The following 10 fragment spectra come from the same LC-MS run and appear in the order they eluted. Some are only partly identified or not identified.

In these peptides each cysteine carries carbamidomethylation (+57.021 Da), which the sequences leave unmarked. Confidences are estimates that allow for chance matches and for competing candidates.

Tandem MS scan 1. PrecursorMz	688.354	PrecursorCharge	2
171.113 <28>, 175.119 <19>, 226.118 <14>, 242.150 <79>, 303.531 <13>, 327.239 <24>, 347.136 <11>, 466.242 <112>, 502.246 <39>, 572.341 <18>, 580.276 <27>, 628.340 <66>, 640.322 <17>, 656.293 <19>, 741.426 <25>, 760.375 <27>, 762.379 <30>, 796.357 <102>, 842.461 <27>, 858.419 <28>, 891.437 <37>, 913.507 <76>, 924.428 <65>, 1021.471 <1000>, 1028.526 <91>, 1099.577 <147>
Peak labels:
175.119 y_1
466.242 y_3
796.357 y_6
1021.471 y_8
171.113 b_2
242.150 b_3
226.118 internal PQ
Candidate peptides:
* LGAIPQN[+0.9840]TNYQR, probability 0.70
* LGAIPQNTN[+0.9840]YQR, probability 0.25
Localization is not certain.

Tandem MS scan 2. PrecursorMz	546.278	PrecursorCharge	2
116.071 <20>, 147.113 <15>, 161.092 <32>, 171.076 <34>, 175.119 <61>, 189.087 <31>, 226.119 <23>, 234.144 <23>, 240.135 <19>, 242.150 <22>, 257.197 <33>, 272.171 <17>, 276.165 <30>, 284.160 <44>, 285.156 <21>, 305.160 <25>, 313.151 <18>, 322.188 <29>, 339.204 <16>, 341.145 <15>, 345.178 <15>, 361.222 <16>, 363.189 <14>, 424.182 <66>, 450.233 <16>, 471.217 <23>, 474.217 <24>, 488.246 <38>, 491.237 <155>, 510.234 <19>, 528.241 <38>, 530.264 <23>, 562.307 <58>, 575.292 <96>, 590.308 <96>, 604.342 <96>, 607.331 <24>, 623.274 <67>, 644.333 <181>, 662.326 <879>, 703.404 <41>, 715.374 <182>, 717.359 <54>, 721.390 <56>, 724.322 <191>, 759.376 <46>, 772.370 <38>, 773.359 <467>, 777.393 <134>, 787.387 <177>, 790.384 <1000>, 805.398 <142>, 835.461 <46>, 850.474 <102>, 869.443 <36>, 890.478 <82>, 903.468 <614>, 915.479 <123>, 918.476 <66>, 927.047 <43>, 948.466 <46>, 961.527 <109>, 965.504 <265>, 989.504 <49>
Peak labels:
175.119 y_1
322.188 y_2
575.292 y_5
662.326 y_6
790.384 y_7
903.468 y_8
189.087 b_2
305.160 y_2-NH3
772.370 y_7-H2O
773.359 y_7-NH3
171.076 b_2-H2O
284.160 b_3-H2O
161.092 a_2
242.150 internal LQ
341.145 internal SD[-18.0106]GV
Candidate peptides:
* STLQSD[-18.0106]GVFR, probability 0.85

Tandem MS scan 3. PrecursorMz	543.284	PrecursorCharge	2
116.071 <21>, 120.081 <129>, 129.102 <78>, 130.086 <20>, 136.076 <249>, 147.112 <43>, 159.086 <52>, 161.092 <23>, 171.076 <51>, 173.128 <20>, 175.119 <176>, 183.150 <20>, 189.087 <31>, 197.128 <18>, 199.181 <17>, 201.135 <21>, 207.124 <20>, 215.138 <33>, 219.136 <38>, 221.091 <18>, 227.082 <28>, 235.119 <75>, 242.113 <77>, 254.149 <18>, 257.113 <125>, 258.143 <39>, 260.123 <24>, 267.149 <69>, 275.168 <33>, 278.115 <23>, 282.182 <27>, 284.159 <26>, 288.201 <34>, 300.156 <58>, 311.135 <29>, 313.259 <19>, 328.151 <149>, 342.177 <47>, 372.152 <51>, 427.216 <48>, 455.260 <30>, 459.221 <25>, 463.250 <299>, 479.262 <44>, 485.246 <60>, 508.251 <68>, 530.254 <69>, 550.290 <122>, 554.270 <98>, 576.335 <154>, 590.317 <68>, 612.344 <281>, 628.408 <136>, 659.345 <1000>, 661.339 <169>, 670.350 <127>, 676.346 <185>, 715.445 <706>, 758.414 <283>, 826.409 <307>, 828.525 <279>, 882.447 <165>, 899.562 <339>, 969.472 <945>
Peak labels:
175.119 y_1
288.201 y_2
659.345 y_6
758.414 y_7
257.113 b_2
328.151 b_3
427.216 b_4
300.156 a_3
372.152 internal DANA
Candidate peptides:
* [+27.9949]-IDAVDANAIR, probability 0.85

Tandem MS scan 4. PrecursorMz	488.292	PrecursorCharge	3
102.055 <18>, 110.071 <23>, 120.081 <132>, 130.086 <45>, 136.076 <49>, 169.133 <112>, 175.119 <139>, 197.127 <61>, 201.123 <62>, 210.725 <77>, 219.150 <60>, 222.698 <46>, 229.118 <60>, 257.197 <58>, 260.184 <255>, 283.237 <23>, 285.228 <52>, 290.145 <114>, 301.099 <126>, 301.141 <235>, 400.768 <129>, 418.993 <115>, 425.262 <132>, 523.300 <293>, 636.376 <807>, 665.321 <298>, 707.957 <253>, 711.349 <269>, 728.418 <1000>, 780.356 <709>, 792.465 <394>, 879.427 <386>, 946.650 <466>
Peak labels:
175.119 y_1
425.262 y_3
728.418 y_6
523.300 b_5
636.376 b_6
792.465 b_8
169.133 internal PV-CO
197.127 internal PV
110.071 immonium H
120.081 immonium F
Candidate peptides:
* [+27.9949]-AARPVLVGFVLHR, probability 0.35

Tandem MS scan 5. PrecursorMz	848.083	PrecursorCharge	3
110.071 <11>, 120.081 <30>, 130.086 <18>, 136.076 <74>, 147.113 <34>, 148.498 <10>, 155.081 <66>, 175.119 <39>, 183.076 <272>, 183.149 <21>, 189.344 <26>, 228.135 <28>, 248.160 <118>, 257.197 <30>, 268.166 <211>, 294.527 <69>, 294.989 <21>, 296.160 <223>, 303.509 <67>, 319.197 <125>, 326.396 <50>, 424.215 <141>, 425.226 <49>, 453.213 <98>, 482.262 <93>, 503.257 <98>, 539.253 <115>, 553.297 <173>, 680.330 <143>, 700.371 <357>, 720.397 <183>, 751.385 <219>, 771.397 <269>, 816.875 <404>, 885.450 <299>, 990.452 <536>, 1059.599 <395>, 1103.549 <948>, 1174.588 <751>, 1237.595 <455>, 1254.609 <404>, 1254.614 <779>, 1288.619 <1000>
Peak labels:
147.113 y_1
248.160 y_2
319.197 y_3
482.262 y_4
553.297 y_5
700.371 y_6
771.397 y_7
885.450 y_8
1254.609 y_12
183.076 b_2
296.160 b_3
424.215 b_4
990.452 b_9
1103.549 b_10
1174.588 b_11
1288.619 b_12
130.086 y_1-NH3
1237.595 y_12-NH3
155.081 a_2
268.166 a_3
228.135 internal NL
453.213 internal AFAY
110.071 immonium H
120.081 immonium F
136.076 immonium Y
Candidate peptides:
* [+27.9949]-GPLQNLSDHLANPGTNNAFAYATK, probability 0.90

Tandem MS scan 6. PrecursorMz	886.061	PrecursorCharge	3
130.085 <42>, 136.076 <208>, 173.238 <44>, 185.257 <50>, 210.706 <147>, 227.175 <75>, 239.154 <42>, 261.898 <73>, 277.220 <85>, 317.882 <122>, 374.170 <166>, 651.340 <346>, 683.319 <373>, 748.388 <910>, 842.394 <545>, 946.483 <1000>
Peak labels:
651.340 y_5
748.388 y_6
946.483 y_8
130.085 y_1-NH3
374.170 internal PFE
136.076 immonium Y
Candidate peptides:
* SAYVCLDCGYLYDEPTPFEEVK as its M+1 isotope, probability 0.60

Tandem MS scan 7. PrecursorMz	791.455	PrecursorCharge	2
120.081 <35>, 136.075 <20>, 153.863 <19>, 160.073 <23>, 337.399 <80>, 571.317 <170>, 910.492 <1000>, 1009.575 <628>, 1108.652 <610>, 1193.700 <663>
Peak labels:
910.492 y_8
1009.575 y_9
1108.652 y_10
120.081 immonium F
Candidate peptides:
* VLNFVVPD[-18.0106]SLLVER, probability 0.25
* VLNFVVPDS[-18.0106]LLVER, probability 0.05
* VLNFVVPDSLLVE[-18.0106]R, probability 0.05
Localization is not certain.

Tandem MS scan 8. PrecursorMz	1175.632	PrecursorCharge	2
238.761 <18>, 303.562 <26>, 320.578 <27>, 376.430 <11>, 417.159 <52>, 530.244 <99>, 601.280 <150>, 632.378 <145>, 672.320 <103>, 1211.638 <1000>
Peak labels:
1211.638 y_12
417.159 b_3
530.244 b_4
601.280 b_5
672.320 b_6
Candidate peptides:
* [+27.9949]-WAMLAAAGILIPEGLQANGANIK, probability 0.40

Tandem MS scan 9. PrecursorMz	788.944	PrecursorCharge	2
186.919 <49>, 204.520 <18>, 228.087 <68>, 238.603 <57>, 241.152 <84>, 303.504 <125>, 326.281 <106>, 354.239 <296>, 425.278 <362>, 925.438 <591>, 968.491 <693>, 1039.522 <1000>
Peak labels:
968.491 y_9
1039.522 y_10
241.152 b_2
354.239 b_3
425.278 b_4
Candidate peptides:
* [+27.9949]-IVLALAGVTDAVNHR, probability 0.40

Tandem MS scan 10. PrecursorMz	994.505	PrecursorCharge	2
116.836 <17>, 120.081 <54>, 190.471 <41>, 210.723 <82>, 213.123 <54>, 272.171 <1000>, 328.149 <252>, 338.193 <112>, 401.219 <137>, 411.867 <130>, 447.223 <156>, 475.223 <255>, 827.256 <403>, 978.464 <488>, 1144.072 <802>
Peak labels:
272.171 y_2
213.123 b_2
328.149 b_3
475.223 b_4
447.223 a_4
120.081 immonium F
Candidate peptides:
* [+27.9949]-LADFLEPELITAPYDPR, probability 0.35

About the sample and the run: Species sampled: Chlamydomonas reinhardtii. Conditions of this sample: material: cells, membrane-enriched pellet; treatment: UV-B; time: 16 h; medium: High Salt Medium. Enzymatic digestion was performed using trypsin. Spectra were acquired on Q Exactive HF.